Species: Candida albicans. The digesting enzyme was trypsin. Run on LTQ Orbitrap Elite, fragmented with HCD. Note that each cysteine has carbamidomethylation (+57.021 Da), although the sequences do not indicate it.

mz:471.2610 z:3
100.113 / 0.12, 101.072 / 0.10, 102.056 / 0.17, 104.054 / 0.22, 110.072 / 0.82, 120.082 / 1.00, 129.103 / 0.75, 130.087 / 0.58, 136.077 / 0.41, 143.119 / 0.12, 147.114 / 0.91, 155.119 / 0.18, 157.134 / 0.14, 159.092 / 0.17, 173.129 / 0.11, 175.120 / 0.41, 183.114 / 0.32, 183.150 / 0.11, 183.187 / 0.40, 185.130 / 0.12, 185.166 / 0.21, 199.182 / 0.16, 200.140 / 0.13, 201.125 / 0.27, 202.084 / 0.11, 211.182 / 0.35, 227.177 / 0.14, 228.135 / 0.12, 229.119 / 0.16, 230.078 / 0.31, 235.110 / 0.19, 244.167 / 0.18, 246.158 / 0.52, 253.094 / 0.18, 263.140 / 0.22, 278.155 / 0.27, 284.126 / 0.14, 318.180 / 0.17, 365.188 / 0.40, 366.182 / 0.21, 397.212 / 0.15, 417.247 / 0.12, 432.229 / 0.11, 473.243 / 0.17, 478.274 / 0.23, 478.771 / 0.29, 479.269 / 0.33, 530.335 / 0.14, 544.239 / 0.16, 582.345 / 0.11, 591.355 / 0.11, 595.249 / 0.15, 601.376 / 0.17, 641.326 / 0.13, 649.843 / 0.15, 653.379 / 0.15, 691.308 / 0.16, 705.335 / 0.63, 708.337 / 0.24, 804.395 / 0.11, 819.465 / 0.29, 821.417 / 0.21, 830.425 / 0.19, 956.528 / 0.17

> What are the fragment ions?
104.054 -> Imm-M, 110.072 -> Imm-H, 129.103 -> y1-H2O, 130.087 -> y1-NH3, 147.114 -> y1, 200.140 -> a2, 228.135 -> b2, 278.155 -> y2, 365.188 -> y3, 366.182 -> int(DLH), 478.274 -> y4, 478.771 -> y8 2+, 479.269 -> y8 2+ M+1, 591.355 -> y5, 641.326 -> y11-NH3 2+, 649.843 -> y11 2+, 691.308 -> b6-NH3, 708.337 -> b6, 804.395 -> b7-NH3, 819.465 -> y7, 821.417 -> b7, 956.528 -> y8

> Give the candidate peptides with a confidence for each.
LNDLHDLLLSMK
Confidence in the match: almost certain

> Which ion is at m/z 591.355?
At m/z 591.355: y5, corresponding to the last 5 residues (LLSMK), charge 1+.

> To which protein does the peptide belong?
Inner nuclear membrane protein SRC1 (CAALFM_C602930WA, A0A1D8PQ22), residues 722 to 733.

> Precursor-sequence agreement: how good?
The mass error is +5.0 ppm, as the calculated m/z is 471.2586.